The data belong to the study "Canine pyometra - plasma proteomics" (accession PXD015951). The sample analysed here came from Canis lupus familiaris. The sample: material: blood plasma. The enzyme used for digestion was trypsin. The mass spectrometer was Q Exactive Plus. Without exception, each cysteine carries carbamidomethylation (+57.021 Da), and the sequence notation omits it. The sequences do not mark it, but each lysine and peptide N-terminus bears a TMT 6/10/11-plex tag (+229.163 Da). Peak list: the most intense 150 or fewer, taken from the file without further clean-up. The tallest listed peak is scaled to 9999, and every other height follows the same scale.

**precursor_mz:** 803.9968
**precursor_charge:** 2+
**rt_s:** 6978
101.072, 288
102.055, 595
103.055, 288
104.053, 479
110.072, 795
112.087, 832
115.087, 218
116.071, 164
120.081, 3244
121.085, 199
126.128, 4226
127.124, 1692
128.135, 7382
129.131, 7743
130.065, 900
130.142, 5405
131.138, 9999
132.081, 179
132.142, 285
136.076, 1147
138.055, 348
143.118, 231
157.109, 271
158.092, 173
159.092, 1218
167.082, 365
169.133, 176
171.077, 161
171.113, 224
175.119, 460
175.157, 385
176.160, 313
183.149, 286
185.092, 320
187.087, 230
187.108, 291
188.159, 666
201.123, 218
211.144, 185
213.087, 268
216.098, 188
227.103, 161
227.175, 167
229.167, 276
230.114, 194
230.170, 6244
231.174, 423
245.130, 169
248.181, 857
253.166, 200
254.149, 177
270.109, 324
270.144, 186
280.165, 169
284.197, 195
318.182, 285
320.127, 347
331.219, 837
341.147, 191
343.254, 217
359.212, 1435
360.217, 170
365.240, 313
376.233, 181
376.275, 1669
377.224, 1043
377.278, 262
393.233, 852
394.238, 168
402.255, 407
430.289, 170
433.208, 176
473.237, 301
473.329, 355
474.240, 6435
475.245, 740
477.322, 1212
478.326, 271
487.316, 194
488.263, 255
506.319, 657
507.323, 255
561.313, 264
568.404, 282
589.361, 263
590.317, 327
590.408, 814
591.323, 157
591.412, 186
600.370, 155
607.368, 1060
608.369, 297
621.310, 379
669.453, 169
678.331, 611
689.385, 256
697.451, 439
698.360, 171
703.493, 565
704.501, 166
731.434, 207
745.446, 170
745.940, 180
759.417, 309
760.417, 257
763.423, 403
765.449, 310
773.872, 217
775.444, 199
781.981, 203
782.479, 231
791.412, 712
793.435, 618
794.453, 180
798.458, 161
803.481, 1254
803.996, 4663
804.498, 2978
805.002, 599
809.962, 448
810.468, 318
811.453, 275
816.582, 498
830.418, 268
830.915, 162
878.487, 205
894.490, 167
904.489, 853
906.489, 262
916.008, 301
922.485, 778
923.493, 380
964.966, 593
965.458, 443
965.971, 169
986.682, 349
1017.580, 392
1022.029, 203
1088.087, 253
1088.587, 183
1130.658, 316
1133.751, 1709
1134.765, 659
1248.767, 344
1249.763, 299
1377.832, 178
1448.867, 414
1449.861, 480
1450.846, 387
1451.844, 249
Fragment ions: 376.275 y1, 477.322 y2, 590.408 y3, 703.493 y4, 816.582 y5, 986.682 y7, 1133.751 y8, 1248.767 y9, 359.212 b1, 474.240 b2, 621.310 b3, 678.331 b4, 791.412 b5, 904.489 b6, 1017.580 b7, 1130.658 b8, 331.219 a1, 763.423 a5, 803.996 precursor++, 284.197 internal-GIL, 318.182 internal-FGI, 433.208 internal-N(+0.98)FGI, 102.055 imm E, 120.081 imm F, 230.170 intact tag, 126.128 reporter, 127.124 reporter, 128.135 reporter, 129.131 reporter, 130.142 reporter, 131.138 reporter, 121.085 imm F 13C, 132.142 reporter 13C, 231.174 intact tag 13C, 360.217 b1 13C, 377.278 y1 13C, 475.245 b2 13C, 478.326 y2 13C, 591.412 y3 13C, 704.501 y4 13C, 804.498 precursor++ 13C, 805.002 precursor++ 13C2, 1134.765 y8 13C, 1249.763 y9 13C
ID: EN(+0.98)FGILLLTK (almost certain)
Theoretical neutral mass: 1605.9747 Da
Bonds covered: 9 of 9
Order not fixed by the main ion series: none